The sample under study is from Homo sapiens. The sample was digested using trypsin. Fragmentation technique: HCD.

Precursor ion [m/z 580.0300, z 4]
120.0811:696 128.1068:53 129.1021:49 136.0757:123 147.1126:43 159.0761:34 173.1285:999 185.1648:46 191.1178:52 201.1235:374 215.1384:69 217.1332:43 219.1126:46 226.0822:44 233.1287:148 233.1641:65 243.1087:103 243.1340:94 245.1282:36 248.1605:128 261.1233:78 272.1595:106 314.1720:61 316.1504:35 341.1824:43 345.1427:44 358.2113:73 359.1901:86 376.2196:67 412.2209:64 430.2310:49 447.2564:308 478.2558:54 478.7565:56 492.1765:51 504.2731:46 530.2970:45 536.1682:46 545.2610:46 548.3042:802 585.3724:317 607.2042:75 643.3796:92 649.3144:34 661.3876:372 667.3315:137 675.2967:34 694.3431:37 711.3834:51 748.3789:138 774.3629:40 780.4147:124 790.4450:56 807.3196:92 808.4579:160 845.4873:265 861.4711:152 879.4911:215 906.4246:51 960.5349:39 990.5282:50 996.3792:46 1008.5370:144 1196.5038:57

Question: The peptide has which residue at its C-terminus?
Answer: That is lysine (K).

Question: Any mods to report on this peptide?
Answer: Affirmative: oxidation on M7.

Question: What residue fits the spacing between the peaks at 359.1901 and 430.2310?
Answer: It works out to 71.0409, which fits alanine (A) (residue mass 71.0371).

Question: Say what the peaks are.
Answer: imm F 120.0811, y1-H2O 129.1021, y1 147.1126, AS internal 159.0761, a2 173.1285, AF-CO internal 191.1178, b2 201.1235, LT internal 215.1384, AF internal 219.1126, NQ internal 243.1087, LE internal 243.1340, y2 248.1605, b3 272.1595, LEA internal 314.1720, b4-H2O 341.1824, ASAD internal 345.1427, y3-H2O 358.2113, b4 359.1901, y3 376.2196, b5-H2O 412.2209, b5 430.2310, y4 447.2564, y5-H2O 530.2970, b6 545.2610, y5 548.3042, y6-H2O 643.3796, y6 661.3876, y7-H2O 790.4450, b8 807.3196, y7 808.4579, y8 879.4911, y9-H2O 990.5282, y9 1008.5370

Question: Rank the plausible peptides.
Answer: SIASADM[Oxidation]DFNQLEAFLTAQTK [almost certain]

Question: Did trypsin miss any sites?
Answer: No site was missed.